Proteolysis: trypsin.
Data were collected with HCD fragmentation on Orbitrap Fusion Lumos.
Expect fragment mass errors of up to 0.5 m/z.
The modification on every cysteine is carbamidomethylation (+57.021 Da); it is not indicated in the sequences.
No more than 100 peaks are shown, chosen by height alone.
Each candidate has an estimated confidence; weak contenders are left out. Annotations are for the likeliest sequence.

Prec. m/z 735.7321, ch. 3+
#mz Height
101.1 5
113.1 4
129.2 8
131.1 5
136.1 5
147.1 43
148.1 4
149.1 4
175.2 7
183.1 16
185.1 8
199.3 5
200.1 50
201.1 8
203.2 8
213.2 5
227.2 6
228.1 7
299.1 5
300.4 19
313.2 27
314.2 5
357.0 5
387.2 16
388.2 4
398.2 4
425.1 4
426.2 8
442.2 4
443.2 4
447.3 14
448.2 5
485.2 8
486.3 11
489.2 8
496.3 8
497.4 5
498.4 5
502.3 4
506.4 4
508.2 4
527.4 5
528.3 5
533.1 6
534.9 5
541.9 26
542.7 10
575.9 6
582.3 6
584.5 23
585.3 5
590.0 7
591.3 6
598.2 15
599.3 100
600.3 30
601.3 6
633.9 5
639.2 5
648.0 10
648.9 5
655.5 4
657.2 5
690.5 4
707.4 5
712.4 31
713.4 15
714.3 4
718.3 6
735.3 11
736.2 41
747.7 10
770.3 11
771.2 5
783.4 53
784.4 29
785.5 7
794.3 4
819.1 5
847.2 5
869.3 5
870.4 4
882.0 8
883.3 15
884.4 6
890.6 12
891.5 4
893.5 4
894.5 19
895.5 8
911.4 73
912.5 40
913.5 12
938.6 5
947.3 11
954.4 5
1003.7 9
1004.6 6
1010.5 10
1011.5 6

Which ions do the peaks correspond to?
y1+ (175.2); y3+ (387.2); y4+ (502.3); y5+ (599.3); y5++ (300.4); y6+ (712.4); y7+ (783.4); y8+ (911.4); y9+ (1010.5); y16++ (890.6); y17++ (947.3); y18++ (1003.7); b2+ (200.1); b3+ (313.2); b4+ (426.2); b7+ (707.4); b8+ (794.3); b9+ (954.4); b10++ (541.9); b11++ (598.2); b12++ (648.0); b14++ (747.7); y5-NH3+ (582.3); y8-H2O+ (893.5); y8-NH3+ (894.5); b2-NH3+ (183.1); y3+ 13C (388.2); y5+ 13C (600.3); y6+ 13C (713.4); y7+ 13C (784.4); y8-NH3+ 13C (895.5); y8+ 13C (912.5); y9+ 13C (1011.5)

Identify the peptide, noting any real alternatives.
AQLISGHSCQLVQALPDVIR
Match probability: 99%

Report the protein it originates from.
SPOC domain-containing protein 1 (Spocd1, B1ASB6), residues 704 to 723.

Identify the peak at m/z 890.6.
For m/z 890.6, the assignment is y16++: the last 16 residues (SGHSCQLVQALPDVIR), charge 2+.

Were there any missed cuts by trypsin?
No missed cleavages.